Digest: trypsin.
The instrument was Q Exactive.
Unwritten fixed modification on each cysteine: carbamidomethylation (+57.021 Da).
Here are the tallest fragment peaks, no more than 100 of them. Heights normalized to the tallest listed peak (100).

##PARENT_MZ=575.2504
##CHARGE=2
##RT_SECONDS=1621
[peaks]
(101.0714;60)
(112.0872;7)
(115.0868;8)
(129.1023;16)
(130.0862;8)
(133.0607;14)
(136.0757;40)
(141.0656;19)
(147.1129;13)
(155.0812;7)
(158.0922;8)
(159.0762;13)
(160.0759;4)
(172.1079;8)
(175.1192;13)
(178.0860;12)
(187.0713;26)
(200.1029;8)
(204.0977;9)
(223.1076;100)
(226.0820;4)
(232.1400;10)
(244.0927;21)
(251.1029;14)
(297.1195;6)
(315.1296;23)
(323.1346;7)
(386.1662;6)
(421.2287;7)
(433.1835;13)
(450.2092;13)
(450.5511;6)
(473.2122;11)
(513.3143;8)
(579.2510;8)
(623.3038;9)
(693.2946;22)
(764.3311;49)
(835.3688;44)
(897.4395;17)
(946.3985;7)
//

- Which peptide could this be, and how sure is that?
  ADQAANEW[Dioxidation]GR - 90%

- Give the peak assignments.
  101.0714 (Q immonium), 112.0872 (R-NH3 immonium), 158.0922 (y1-NH3), 159.0762 (a2), 175.1192 (y1), 187.0713 (b2), 232.1400 (y2), 297.1195 (b3-H2O), 315.1296 (b3), 386.1662 (b4), 433.1835 (y3-NH3), 450.2092 (y3), 473.2122 (y8-H2O++), 579.2510 (y4), 693.2946 (y5), 764.3311 (y6), 835.3688 (y7), 946.3985 (y8-NH3)

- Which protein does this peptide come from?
  Serum amyloid A protein (SAA1, P19857), residues 84 to 93 (not unique: other genes encoding it, 8).